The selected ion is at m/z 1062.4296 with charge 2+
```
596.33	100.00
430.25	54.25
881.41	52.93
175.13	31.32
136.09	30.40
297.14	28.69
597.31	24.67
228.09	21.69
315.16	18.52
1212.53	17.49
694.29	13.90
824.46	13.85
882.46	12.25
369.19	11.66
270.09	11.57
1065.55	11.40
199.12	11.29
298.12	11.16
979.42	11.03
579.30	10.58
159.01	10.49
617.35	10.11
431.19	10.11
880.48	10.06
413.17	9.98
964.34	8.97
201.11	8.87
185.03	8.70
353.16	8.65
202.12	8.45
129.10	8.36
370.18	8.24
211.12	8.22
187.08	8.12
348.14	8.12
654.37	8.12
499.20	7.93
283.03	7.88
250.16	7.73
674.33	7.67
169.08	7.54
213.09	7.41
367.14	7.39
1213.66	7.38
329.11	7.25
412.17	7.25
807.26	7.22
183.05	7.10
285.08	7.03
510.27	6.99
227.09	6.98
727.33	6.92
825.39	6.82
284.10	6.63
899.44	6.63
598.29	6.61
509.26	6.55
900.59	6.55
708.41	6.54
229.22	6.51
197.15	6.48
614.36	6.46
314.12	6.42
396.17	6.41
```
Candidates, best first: {"INSVSSQFS(ph)DGPMPS(ph)PSAR": 0.45, "INSVSS(ph)QFSDGPMPS(ph)PSAR": 0.25, "INSVS(ph)SQFSDGPMPS(ph)PSAR": 0.15, "INSVSSQFS(ph)DGPMPSPS(ph)AR": 0.05}
The peaks do not settle the modification site.
Protein's organism: Mus musculus
Explained peaks (first sequence):
```
596.33	100.00 <y6-H3PO4>
430.25	54.25 <y4>
881.41	52.93 <y9-H3PO4>
175.13	31.32 <y1>
136.09	30.40 <n/a>
297.14	28.69 <b3-H2O>
597.31	24.67 <n/a>
228.09	21.69 <b2>
315.16	18.52 <b3>
1212.53	17.49 <n/a>
694.29	13.90 <y6>
824.46	13.85 <y8-H3PO4>
882.46	12.25 <y9-H3PO4 isotope>
369.19	11.66 <n/a>
270.09	11.57 <n/a>
1065.55	11.40 <n/a>
199.12	11.29 <n/a>
298.12	11.16 <n/a>
979.42	11.03 <y9>
579.30	10.58 <y5-H2O>
159.01	10.49 <n/a>
617.35	10.11 <n/a>
431.19	10.11 <y4 isotope>
880.48	10.06 <n/a>
413.17	9.98 <y4-NH3>
964.34	8.97 <n/a>
201.11	8.87 <n/a>
185.03	8.70 <n/a>
353.16	8.65 <n/a>
202.12	8.45 <n/a>
129.10	8.36 <n/a>
370.18	8.24 <n/a>
211.12	8.22 <b2-NH3>
187.08	8.12 <n/a>
348.14	8.12 <n/a>
654.37	8.12 <n/a>
499.20	7.93 <y5-H3PO4>
283.03	7.88 <n/a>
250.16	7.73 <n/a>
674.33	7.67 <n/a>
169.08	7.54 <n/a>
213.09	7.41 <n/a>
367.14	7.39 <n/a>
1213.66	7.38 <n/a>
329.11	7.25 <n/a>
412.17	7.25 <y4-H2O>
807.26	7.22 <n/a>
183.05	7.10 <n/a>
285.08	7.03 <n/a>
510.27	6.99 <n/a>
227.09	6.98 <n/a>
727.33	6.92 <y7-H3PO4>
825.39	6.82 <y7>
284.10	6.63 <n/a>
899.44	6.63 <n/a>
598.29	6.61 <n/a>
509.26	6.55 <n/a>
900.59	6.55 <n/a>
708.41	6.54 <n/a>
229.22	6.51 <n/a>
197.15	6.48 <n/a>
614.36	6.46 <n/a>
314.12	6.42 <n/a>
396.17	6.41 <b4-H2O>
```

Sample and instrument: organism=Mus musculus. Analysis was carried out on Orbitrap Fusion Lumos. The fragment scans are low resolution (about ±0.5 m/z).